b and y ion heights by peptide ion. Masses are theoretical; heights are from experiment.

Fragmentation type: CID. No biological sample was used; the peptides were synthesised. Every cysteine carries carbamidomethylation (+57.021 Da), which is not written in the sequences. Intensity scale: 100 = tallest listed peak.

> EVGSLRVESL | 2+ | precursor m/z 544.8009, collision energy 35
219.13 100 y2
229.12 23 b2
286.14 2 b3
302.18 1 y5^2
321.68 2 b6^2
348.18 12 y3
371.22 1 b7^2
373.17 3 b4
402.23 4 y7^2
430.75 30 y8^2
435.74 4 b8^2
447.24 19 y4
479.25 35 b9^2
480.28 5 y9^2
486.26 5 b5
603.35 53 y5
642.36 14 b6
716.43 34 y6
741.43 11 b7
803.46 6 y7
860.48 75 y8
870.47 50 b8
957.50 7 b9
959.55 1 y9

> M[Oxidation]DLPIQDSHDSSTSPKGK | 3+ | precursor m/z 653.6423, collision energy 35
204.13 1 y2
215.14 1 y4^2
263.07 6 b2
309.18 1 y6^2
332.23 1 y3
352.70 1 y7^2
376.15 16 b3
396.22 1 y8^2
429.28 1 y4
453.73 1 y9^2
473.21 1 b4
516.31 1 y5
522.26 2 y10^2
527.24 1 b9^2
584.75 1 b10^2
586.29 1 b5
617.36 5 y6
623.29 6 y12^2
628.27 1 b11^2
671.78 1 b12^2
687.32 2 y13^2
704.39 1 y7
714.35 1 b6
743.86 3 y14^2
765.82 1 b14^2
791.43 2 y8
792.39 100 y15^2
829.38 1 b7
848.93 8 y16^2
878.40 1 b16^2
906.44 5 y17^2
906.45 5 y9
906.91 5 b17^2
916.41 1 b8
1043.51 1 y10
1053.47 1 b9
1130.54 1 y11
1168.49 1 b10
1245.57 1 y12
1255.53 1 b11
1342.56 1 b12
1530.64 1 b14
1627.69 1 b15

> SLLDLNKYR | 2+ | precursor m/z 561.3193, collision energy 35
175.12 3 y1
201.12 19 b2
290.66 1 y4^2
314.21 5 b3
338.18 16 y2
347.21 9 y5^2
404.72 14 y6^2
429.23 11 b4
461.26 100 y7^2
466.28 10 y3
474.26 1 b8^2
517.80 12 y8^2
542.32 5 b5
580.32 30 y4
656.36 2 b6
693.40 37 y5
784.46 2 b7
808.43 58 y6
921.52 42 y7
947.52 5 b8
1034.60 1 y8